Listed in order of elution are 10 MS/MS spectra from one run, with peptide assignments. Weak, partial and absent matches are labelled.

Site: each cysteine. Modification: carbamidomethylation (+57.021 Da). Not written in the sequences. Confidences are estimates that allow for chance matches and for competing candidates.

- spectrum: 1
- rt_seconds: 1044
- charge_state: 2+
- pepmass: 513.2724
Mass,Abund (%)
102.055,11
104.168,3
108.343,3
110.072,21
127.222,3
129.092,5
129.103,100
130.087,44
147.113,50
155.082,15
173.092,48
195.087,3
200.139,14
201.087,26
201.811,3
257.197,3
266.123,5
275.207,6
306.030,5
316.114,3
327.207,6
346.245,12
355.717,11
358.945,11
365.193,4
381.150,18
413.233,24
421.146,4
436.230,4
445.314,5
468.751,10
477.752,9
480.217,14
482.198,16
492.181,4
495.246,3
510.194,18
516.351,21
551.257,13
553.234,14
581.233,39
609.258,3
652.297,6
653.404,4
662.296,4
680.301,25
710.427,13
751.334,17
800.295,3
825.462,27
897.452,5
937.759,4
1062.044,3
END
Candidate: AEDGHAVAKK
Confidence: 99%
Modifications: none
Mass error: +0.1 ppm
Cleavages seen: 9 of 9
Fragment matches:
129.10,y1-H2O
147.11,y1
173.09,a2
130.09,y1-NH3
581.23,b6
825.46,y8
201.09,b2
680.30,b7
413.23,y8++
110.07,Imm-H
516.35,y5
381.15,internal-DGHA
510.19,b5
751.33,b8
482.20,a5
200.14,internal-AK
553.23,a6
710.43,y7
346.25,y3
102.06,Imm-E
355.72,y7++
468.75,y9-H2O++
477.75,y9++
275.21,y2
327.21,y6++
445.31,y4
266.12,internal-GHA
653.40,y6
365.19,internal-GHAV
662.30,b7-H2O
492.18,b5-H2O
195.09,internal-GH
316.11,b3
257.20,y2-H2O

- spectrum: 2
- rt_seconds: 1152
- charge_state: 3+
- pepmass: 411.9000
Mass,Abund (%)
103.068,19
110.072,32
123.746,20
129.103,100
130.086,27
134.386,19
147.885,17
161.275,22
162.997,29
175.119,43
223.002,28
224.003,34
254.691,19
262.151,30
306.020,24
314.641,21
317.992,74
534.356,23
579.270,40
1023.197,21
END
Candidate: unassigned

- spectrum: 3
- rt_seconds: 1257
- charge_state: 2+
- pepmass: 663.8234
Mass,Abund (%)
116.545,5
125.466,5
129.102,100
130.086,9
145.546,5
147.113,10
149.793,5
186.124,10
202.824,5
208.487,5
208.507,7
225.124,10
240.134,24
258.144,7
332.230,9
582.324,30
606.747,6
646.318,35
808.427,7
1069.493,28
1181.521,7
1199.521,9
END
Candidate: KEFEM(+15.99)SNLQGK
Confidence: 60%
Fragment matches:
129.10,y1-H2O
1069.49,y9
240.13,b2-H2O
186.12,y2-H2O
147.11,y1
130.09,y1-NH3
258.14,b2
1181.52,y10-NH3

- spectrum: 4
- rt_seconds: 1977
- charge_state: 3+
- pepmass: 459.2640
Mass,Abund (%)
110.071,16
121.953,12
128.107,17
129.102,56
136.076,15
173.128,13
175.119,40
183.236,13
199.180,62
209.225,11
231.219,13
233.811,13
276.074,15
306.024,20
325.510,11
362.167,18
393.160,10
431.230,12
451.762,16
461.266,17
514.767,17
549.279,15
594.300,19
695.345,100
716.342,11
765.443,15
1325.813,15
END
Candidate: no reliable match

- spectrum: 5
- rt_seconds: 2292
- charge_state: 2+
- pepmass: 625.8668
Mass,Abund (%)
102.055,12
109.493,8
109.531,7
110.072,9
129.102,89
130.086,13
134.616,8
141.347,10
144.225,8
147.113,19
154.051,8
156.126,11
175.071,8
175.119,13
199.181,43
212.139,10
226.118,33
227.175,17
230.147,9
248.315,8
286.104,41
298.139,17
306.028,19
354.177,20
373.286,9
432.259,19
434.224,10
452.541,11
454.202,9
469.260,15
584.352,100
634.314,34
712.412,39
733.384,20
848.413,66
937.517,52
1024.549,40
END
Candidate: LLSPQQPALQR
Confidence: 80%
Fragment matches:
584.35,y5
937.52,y8
199.18,a2
1024.55,y9
712.41,y6
354.18,internal-PQQ
227.18,b2
469.26,y8++
175.12,y1

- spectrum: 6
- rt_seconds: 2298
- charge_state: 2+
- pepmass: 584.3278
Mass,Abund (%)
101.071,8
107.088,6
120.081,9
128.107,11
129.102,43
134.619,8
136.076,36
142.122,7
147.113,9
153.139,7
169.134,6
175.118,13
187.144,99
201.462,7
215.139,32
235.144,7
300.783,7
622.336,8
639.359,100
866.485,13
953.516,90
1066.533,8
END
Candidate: TLSGGIPVNGPR
Confidence: 90%
Modifications: none
Mass error: +0.2 ppm
Cleavages seen: 4 of 11
Fragment matches:
639.36,y6
187.14,a2
953.52,y10
215.14,b2
866.49,y9
175.12,y1
622.34,y6-NH3

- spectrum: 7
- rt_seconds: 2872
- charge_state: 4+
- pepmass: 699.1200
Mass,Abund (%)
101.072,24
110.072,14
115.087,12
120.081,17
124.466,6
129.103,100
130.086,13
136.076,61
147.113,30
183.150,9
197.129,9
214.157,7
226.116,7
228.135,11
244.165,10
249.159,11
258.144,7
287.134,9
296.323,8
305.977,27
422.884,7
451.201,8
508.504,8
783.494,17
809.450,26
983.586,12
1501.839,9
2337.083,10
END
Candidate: unidentified

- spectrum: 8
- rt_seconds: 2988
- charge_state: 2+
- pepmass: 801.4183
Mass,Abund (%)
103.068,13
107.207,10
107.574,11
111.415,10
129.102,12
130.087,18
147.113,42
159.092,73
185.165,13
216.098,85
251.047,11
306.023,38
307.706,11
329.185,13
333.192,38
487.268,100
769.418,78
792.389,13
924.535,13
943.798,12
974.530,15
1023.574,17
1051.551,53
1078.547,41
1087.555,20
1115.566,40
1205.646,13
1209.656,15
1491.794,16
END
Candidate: TNLAM(+15.99)MRPALPGWK
Confidence: 65%
Not ruled out: TNLAMM(+15.99)RPALPGWK (prob. 25%)
The doubt is over which residue is modified.
Fragment matches for the first candidate:
487.27,y4
216.10,b2
769.42,prec-CH4SO++
159.09,Imm-W
147.11,y1
1115.57,b10
333.19,y2
130.09,y1-NH3
1209.66,y11-CH4SO
1205.65,b12-CH4SO
329.19,b3
924.54,y8
129.10,y1-H2O

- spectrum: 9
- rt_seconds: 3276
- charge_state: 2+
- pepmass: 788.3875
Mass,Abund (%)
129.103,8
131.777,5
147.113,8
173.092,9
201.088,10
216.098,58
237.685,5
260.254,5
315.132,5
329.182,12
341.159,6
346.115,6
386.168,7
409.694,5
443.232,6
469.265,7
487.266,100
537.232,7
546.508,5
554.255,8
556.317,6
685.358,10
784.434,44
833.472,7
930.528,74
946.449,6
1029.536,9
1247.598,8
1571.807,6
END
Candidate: TNLAM(+15.99)MNPSLPGWK
Confidence: 65%
Not ruled out: TNLAMM(+15.99)NPSLPGWK (prob. 20%)
The doubt is over which residue is modified.
Fragment matches for the first candidate:
487.27,y4
216.10,b2
784.43,y7
329.18,b3
1247.60,y11
147.11,y1
129.10,y1-H2O
341.16,internal-PGW

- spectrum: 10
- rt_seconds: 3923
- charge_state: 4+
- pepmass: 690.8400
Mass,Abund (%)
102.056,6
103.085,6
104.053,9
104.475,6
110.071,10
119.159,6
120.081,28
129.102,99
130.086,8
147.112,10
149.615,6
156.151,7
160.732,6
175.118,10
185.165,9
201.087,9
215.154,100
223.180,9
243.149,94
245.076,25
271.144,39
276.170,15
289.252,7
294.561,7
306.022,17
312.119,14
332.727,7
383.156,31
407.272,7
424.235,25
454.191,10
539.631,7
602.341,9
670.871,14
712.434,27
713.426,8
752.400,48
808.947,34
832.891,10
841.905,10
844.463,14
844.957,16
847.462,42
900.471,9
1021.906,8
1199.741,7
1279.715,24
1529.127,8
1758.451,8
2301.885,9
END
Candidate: none found

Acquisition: Organism of origin: Homo sapiens. The study asks whether proteolytic degradation of podocyte cytoskeletal proteins in kidneys donated after brain death relates to post-transplant graft dysfunction. Pooled donor kidney biopsies from suboptimal and good outcome groups were separated by SDS-PAGE, and gel lanes were cut into slices for protein topography and migration analysis (PROTOMAP). Each pool was run in two aliquot lanes. Conditions of this sample: run type: fraction series; material: kidney cortex biopsy, pooled; fraction: gel slice 11. Protease for the digest: trypsin. The instrument used was Q Exactive HF.